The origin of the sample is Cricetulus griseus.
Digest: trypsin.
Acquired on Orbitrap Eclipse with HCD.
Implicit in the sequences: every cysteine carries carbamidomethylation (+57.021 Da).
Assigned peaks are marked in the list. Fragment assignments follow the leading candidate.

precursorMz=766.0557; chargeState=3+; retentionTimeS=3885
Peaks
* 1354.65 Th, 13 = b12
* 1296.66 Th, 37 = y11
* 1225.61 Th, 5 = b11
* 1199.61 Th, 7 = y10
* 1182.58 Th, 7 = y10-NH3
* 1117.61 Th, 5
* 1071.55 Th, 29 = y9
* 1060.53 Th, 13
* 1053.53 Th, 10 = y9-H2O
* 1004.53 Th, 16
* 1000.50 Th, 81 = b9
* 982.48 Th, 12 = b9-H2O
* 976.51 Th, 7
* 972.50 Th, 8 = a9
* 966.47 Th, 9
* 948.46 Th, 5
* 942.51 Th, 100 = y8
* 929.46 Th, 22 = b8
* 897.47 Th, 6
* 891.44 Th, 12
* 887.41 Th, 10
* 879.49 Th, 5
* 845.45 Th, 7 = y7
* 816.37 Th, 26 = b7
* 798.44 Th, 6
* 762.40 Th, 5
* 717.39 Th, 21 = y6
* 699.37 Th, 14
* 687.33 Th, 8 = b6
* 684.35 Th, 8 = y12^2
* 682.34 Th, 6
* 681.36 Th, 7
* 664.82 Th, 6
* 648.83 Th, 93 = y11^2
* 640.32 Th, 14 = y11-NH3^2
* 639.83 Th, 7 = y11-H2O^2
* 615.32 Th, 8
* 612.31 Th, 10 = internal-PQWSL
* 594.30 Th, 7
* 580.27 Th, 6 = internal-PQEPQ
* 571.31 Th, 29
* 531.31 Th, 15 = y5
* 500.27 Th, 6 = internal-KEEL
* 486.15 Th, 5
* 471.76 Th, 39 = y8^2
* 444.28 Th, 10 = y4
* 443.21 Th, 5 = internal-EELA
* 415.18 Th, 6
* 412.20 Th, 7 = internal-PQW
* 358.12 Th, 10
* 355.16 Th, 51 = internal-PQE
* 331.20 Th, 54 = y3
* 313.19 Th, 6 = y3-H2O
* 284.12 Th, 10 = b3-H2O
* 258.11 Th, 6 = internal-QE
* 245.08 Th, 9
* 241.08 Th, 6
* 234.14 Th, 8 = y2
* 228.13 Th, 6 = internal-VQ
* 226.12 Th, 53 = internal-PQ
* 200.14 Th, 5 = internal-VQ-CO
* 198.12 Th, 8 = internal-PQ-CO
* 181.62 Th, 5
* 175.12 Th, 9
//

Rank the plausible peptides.
DSVQKEELAPQEPQWSLPSK, 0.99

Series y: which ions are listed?
y2, y3, y4, y5, y6, y7, y8, y9, y10, y11 and y12.

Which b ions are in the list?
b6, b7, b8, b9, b11 and b12.

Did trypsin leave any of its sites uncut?
Count: 1. Location: after K5.